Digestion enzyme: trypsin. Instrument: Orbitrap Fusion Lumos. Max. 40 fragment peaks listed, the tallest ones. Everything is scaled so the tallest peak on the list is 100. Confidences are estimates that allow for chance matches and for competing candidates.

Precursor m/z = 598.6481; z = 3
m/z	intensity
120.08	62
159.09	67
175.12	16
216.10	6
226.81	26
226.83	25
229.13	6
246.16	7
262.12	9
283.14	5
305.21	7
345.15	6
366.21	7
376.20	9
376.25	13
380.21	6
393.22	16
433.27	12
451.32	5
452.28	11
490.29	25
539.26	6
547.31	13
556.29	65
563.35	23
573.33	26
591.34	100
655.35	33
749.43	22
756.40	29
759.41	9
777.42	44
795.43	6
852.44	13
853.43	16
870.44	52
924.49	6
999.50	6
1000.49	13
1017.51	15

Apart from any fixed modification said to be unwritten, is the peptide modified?
Yes (a TMTpro tag on the N-terminus).

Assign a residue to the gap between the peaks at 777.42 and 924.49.
The spacing of 147.07 matches phenylalanine (F), whose residue mass is 147.07.

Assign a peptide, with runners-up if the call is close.
(tmtpro)-AGGTWFNTVYFAR
Assignment confidence: 0.99
Other candidates: -

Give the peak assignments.
immonium F 120.08, immonium W 159.09, y1 175.12, int. NT 216.10, y2-NH3 229.13, y2 246.16, int. FN 262.12, whole tag 305.21, int. GTW 345.15, y3-NH3 376.20, b1 376.25, y3 393.22, b2 433.27, b3 490.29, y4-NH3 539.26, y4 556.29, a4 563.35, b4-H2O 573.33, b4 591.34, y5 655.35, a5 749.43, y6 756.40, b5-H2O 759.41, b5 777.42, y7-H2O 852.44, y7-NH3 853.43, y7 870.44, b6 924.49, y8-H2O 999.50, y8-NH3 1000.49, y8 1017.51

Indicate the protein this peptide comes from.
LysM domain-containing protein (Bd0063, Q6MRL4), residues 185 to 197.

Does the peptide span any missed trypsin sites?
Count: 0.